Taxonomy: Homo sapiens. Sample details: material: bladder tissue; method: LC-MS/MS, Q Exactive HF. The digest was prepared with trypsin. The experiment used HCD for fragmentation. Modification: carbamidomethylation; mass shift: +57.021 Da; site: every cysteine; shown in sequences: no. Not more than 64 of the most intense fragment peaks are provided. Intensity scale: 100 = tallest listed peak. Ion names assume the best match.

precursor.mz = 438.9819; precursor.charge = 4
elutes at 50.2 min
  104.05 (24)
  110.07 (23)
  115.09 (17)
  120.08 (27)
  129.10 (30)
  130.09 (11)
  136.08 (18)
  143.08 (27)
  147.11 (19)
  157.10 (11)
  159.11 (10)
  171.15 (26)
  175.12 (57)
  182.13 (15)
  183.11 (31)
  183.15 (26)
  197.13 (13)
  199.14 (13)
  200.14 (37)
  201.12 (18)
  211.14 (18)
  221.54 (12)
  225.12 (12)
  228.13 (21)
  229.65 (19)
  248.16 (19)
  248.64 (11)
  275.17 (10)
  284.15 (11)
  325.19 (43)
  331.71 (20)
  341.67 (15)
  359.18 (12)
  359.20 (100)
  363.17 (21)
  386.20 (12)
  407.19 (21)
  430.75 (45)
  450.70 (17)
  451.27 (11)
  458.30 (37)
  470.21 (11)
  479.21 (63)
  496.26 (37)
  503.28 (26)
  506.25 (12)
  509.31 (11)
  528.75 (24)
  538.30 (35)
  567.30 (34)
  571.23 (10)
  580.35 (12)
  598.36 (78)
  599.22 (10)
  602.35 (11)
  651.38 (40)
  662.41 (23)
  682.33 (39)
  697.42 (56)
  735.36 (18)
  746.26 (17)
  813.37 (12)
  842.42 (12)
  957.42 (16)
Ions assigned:
104.05 M immonium
110.07 H immonium
157.10 b3 2+
171.15 internal VV-CO
175.12 y1
183.11 internal SI-H2O
199.14 internal VV
201.12 internal SI
248.64 y4 2+
284.15 y5 2+
341.67 y6 2+
359.20 y3
407.19 y7 2+
450.70 y8 2+
470.21 y9-H2O 2+
479.21 y9 2+
496.26 y4
509.31 b5-H2O
528.75 y10 2+
567.30 y5
580.35 b6-H2O
598.36 b6
682.33 y6
697.42 b7
813.37 y7
957.42 y9
Suggested sequence: KPSITAVVGSMDAHPSR, probability 99%
Elemental formula: C74H125N23O24S
Calculated mass: 1751.8989 Da
Precursor mass error: -0.2 ppm
Explained intensity: 50%
Bonds covered: 11 of 16
Organism: Homo sapiens
Measured neutral mass: 1751.898 Da